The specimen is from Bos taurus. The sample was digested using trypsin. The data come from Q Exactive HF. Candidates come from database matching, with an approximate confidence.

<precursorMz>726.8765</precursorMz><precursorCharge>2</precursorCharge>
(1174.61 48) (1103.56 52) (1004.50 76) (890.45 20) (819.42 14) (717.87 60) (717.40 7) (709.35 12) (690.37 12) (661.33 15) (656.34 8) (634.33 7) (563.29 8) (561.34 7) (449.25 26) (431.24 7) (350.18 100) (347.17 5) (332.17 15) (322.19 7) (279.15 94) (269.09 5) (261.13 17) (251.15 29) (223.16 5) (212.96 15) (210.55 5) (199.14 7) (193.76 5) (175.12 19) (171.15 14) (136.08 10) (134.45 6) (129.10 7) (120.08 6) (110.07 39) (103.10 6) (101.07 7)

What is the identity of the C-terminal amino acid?
It is arginine (R).

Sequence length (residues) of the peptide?
Length: 13 residues.

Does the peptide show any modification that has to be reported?
Yes. On the peptide: formylation on the N-terminus.

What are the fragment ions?
Imm-H = 110.07 | y1 = 175.12 | a2 = 251.15 | b2-H2O = 261.13 | b2 = 279.15 | a3 = 322.19 | b3-H2O = 332.17 | b3 = 350.18 | b4-H2O = 431.24 | b4 = 449.25 | y5 = 561.34 | b5 = 563.29 | b6 = 634.33 | y12++ = 656.34 | y6 = 690.37 | parent-H2O++ = 717.87 | y7 = 819.42 | y8 = 890.45 | y9 = 1004.50 | y10 = 1103.56 | y11 = 1174.61

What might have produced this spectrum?
1. [Formyl]-LHAVNAEESSVLR: high, 85%

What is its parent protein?
Enoyl-CoA delta isomerase 2 (ECI2, F1MWY9), residues 359 to 371.

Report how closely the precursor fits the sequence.
From the calculated m/z, 726.8757, an error of +1.1 ppm follows.

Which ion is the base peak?
m/z 350.18 is labelled b3, which refers to the first 3 residues (LHA), charge 1+.